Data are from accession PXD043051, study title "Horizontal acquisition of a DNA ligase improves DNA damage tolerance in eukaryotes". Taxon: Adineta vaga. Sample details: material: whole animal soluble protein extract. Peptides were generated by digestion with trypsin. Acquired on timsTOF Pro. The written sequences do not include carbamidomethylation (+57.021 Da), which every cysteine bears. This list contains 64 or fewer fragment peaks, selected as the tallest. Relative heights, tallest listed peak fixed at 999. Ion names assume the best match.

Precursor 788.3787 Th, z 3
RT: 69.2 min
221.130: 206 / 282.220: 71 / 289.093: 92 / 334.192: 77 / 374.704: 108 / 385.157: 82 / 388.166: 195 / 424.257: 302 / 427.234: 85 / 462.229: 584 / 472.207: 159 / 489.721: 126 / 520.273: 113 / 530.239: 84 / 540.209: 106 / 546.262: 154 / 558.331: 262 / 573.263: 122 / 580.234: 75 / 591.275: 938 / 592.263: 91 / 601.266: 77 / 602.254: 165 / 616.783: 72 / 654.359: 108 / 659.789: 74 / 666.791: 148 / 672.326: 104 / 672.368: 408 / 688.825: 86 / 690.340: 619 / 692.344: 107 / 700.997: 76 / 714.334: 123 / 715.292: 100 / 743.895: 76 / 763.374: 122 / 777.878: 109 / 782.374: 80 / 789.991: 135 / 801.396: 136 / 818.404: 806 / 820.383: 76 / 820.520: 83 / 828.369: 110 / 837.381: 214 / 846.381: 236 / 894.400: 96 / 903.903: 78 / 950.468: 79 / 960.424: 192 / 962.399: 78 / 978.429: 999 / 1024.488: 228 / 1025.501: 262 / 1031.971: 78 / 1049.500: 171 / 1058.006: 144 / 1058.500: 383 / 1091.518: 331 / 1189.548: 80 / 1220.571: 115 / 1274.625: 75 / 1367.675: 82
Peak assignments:
978.429	y8
591.275	y5
818.404	y7
690.340	y6
462.229	y4
672.368	b6
1091.518	y9
424.257	PVIN internal
558.331	b5
846.381	y15^2
837.381	y15-H2O^2
221.130	a2
388.166	CQV internal
960.424	y8-H2O
1049.500	y19-NH3^2
472.207	PSTGE internal
546.262	y9^2
666.791	y11-NH3^2
1058.006	y19^2
489.721	y8^2
573.263	y5-H2O
1220.571	y10
654.359	b6-H2O
672.326	y6-H2O
894.400	y16-H2O^2
427.234	b4-H2O
1367.675	b13-H2O
782.374	p-H2O^3
Candidate peptides:
1. TFPVINPSTGEEICQVEEGTR: 99%
Modified residues: only the fixed ones
Monoisotopic mass: 2362.1111 Da
Mass error: +1.3 ppm
Share of listed intensity explained: 67%
Backbone bonds with an ion: 10 of 20
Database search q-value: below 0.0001